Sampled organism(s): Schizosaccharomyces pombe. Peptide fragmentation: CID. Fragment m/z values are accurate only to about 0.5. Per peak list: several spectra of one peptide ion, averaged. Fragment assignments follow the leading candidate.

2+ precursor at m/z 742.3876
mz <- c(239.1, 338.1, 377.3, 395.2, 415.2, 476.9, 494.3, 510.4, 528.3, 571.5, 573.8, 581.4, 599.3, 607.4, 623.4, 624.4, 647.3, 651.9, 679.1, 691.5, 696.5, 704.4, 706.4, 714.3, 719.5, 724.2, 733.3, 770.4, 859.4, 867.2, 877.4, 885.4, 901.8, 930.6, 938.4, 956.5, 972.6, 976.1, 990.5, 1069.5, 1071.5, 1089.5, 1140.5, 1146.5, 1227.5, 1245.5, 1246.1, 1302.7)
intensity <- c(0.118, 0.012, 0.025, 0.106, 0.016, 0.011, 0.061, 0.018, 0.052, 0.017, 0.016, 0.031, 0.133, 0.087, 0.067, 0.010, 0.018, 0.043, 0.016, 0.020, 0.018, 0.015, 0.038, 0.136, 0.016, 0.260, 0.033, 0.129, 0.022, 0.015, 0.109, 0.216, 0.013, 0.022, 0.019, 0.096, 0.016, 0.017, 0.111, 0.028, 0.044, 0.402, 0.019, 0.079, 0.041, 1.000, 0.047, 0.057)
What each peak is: y2 +GY (239.1) | y4 +GV (395.2) | y5 +V (494.3) | y6 +L (607.4) | y7 +Y (770.4) | y8 +D (885.4) | y9 +A (956.5) | y10 +L (1069.5) | b4 (415.2) | b5 +L (528.3) | b6 +A (599.3) | b7 +D (714.3) | b8 +Y (877.4) | b9 +L (990.5) | b10 +V (1089.5) | b11 +G (1146.5) | b12 +V (1245.5) | b13 +G (1302.7) | y4-H2O (377.3) | b6-H2O (581.4) | b8-H2O (859.4) | b10-H2O (1071.5) | precursor-H2O²⁺ (733.3)
Possible peptides: {"ITEALADYLVGVGY": "99%"}
PTMs: none
Elemental formula: C69H106N14O22
Calculated mass: 1482.7606 Da
Share of listed intensity explained: 79%
Bond coverage: 10 of 13
Source protein: Profilin (cdc3, P39825)
Organism: Schizosaccharomyces pombe
Residues the ladder does not order: I1-A4